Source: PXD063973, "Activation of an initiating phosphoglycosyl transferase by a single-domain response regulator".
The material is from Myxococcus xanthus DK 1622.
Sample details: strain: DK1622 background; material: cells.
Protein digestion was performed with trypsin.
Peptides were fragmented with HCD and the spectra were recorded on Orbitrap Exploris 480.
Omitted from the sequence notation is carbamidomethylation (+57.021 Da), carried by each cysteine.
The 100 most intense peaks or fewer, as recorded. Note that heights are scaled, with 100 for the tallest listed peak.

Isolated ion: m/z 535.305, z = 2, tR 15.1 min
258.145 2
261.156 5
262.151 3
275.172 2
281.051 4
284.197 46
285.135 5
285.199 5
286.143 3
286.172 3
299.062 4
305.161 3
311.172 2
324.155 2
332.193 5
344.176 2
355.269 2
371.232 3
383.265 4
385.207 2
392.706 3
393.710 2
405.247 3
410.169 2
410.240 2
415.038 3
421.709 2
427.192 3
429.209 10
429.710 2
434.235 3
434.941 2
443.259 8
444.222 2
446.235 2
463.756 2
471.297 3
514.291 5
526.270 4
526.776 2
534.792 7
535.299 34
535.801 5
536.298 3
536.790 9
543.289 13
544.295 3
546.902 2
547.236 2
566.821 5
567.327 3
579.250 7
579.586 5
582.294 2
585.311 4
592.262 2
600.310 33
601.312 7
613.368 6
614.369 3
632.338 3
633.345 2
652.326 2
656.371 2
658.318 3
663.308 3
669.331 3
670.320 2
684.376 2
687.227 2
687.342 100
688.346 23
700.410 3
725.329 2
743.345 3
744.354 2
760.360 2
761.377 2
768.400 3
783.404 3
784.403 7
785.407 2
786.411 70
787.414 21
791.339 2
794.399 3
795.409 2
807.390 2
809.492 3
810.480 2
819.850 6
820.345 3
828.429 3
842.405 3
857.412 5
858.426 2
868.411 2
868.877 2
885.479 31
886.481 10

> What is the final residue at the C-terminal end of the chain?
Lysine, K.

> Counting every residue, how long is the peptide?
The peptide is 12 residues long.

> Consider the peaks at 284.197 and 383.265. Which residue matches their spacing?
The observed gap, 99.068, agrees with the residue mass of valine (V), 99.068.

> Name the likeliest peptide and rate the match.
ALVVSGPNAGGK
How sure: 0.99

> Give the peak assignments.
261.156 is y3, 332.193 is y4, 446.235 is y5, 543.289 is y6, 600.310 is y7, 687.342 is y8, 344.176 is y8++, 786.411 is y9, 885.479 is y10, 284.197 is b3, 383.265 is b4, 429.209 is y5-NH3, 669.331 is y8-H2O, 670.320 is y8-NH3, 768.400 is y9-H2O, 434.235 is y10-H2O++, 355.269 is a4, 285.199 is b3 M+1, 544.295 is y6 M+1, 601.312 is y7 M+1, 688.346 is y8 M+1, 787.414 is y9 M+1, 886.481 is y10 M+1

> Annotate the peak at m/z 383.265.
The peak at m/z 383.265 comes from b4, that is, the first 4 residues (ALVV), charge 1+.